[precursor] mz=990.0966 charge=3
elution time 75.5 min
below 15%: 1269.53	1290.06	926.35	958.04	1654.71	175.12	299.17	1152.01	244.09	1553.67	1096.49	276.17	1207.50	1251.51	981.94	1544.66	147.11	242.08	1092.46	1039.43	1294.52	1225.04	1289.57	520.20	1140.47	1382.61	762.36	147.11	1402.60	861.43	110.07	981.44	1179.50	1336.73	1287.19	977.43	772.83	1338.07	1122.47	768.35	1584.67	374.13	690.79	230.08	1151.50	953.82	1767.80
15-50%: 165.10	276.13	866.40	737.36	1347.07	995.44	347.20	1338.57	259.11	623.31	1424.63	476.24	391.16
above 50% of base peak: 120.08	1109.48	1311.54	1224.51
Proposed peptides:
- FQDEEQTEH[Carbamidomethyl]LTELSDNEENFEATR [probable, 85%]
Chemical formula: C123H182N34O52
Monoisotopic mass: 2967.2642 Da
Bond coverage: 20 of 23
From protein: Condensin complex subunit 3 (YCG1, Q06680)
Observed mass: 2967.268 Da
Fragment matches:
120.08	imm(F)
1109.48	y9+
1311.54	y11+
1224.51	y10+
165.10	y3-H2O++
276.13	b2+
866.40	y7+
737.36	y6+
995.44	y8+
347.20	y3+
259.11	b2-NH3+
623.31	y5+
1424.63	y12+
476.24	y4+
391.16	b3+
1290.06	y21++ 13C
1654.71	y14+
175.12	y1+
1152.01	y19-NH3++
244.09	internal-QD
1553.67	y13+
1096.49	y18++
276.17	y2+
1207.50	y10-NH3+
981.94	y16++ 13C
1544.66	b12+
1092.46	y9-NH3+
1294.52	y11-NH3+
1225.04	y20++
1289.57	y21++
520.20	b4+
1402.60	y23-NH3++
110.07	imm(H)
981.44	y16++
977.43	y8-H2O+
772.83	b12++
374.13	b3-NH3+
230.08	internal-DN
1767.80	y15+

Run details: Species sampled: Saccharomyces cerevisiae. Recorded for this sample: material: recombinant Sgo1 (350-590) with Ycg1 (6-932, delta 499-555)-Brn1 (384-529); treatment: BS3 crosslinking; extract: gel band, trypsin digest. The peptides come from proteins digested with trypsin. Which instrument? Orbitrap Fusion Lumos.